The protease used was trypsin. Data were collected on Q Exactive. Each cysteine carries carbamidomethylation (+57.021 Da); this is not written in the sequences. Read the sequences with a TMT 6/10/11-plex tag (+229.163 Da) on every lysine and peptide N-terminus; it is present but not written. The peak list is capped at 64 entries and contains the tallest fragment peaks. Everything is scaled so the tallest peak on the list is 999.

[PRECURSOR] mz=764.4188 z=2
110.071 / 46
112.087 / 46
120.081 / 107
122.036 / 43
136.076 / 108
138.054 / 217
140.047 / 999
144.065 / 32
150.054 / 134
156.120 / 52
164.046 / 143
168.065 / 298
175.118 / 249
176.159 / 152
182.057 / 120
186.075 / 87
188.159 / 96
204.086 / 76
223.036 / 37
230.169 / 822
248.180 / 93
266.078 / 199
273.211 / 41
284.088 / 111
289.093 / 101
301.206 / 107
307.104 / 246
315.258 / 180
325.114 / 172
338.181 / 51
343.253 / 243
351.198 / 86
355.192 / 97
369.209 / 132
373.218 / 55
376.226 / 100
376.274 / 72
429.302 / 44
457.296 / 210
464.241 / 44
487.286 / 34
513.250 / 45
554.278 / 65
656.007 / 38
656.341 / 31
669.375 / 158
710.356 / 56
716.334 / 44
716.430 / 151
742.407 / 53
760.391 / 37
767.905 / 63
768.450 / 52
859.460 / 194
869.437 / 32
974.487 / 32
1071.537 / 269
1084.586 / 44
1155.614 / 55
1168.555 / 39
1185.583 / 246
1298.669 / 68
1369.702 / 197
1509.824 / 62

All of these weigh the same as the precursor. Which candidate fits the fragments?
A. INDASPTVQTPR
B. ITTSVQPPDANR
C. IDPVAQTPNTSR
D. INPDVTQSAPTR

The answer is D.

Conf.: secure
Peaks accounted for: 112.087: immonium R-NH3, 175.118: y1+, 230.169: tag ion, 315.258: a1+, 343.253: b1+, 373.218: y3+, 429.302: a2+, 457.296: b2+, 669.375: b4+, 760.391: y7+, 859.460: y8+, 974.487: y9+, 1071.537: y10+, 1084.586: b8+, 1155.614: b9+, 1168.555: y11-NH3+, 1185.583: y11+